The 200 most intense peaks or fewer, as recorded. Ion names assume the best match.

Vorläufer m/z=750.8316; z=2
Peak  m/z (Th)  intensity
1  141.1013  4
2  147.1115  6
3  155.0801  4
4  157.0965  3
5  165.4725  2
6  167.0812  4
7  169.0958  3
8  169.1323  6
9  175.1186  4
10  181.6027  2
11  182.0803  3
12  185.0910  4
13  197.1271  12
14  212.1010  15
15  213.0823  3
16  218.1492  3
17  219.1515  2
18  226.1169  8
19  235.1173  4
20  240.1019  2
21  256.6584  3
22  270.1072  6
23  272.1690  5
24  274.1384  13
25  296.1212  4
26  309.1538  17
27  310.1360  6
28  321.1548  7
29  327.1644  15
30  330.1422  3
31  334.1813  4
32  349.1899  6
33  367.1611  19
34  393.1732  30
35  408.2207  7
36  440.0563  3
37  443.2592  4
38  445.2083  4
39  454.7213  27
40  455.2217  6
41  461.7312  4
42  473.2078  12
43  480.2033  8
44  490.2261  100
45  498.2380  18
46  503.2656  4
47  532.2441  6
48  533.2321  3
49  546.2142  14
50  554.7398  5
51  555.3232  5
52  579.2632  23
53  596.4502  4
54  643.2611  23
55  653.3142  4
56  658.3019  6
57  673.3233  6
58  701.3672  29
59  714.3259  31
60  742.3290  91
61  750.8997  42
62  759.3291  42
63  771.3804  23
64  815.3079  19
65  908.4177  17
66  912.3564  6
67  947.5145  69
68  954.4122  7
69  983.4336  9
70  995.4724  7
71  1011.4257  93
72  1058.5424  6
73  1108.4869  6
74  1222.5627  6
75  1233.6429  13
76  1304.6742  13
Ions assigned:
mz,ion
182.0803,y1+
296.1212,y2+
393.1732,y3+
490.2261,y4+
759.3291,y7+
197.1271,b2+
334.1813,b3+
579.2632,b6+
742.3290,b7+
954.4122,b9+
1011.4257,b10+
1108.4869,b11+
554.7398,b11++
473.2078,y4-NH3+
169.1323,a2+
983.4336,a10+
155.0801,int GP
212.1010,int PN
235.1173,int PH
270.1072,int PN(deam)G
309.1538,int PPN
367.1611,int PN(deam)GP
643.2611,int PHGGMY
Peptide: VPHGGMYPN(deam)GPPNY
Confidence: highly likely
Next best: -
Modifications: deamidation on N9 | Chemical formula: C68H93N17O20S | Theoretical neutral mass: 1499.6503 Da | Share of listed intensity explained: 51% | Bonds covered: 9 of 13

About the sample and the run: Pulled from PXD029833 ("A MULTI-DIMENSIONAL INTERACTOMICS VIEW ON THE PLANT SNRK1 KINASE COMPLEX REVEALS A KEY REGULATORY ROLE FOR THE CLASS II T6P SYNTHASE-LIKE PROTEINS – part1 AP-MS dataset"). Taxonomy: Arabidopsis thaliana. The proteins were cleaved with trypsin.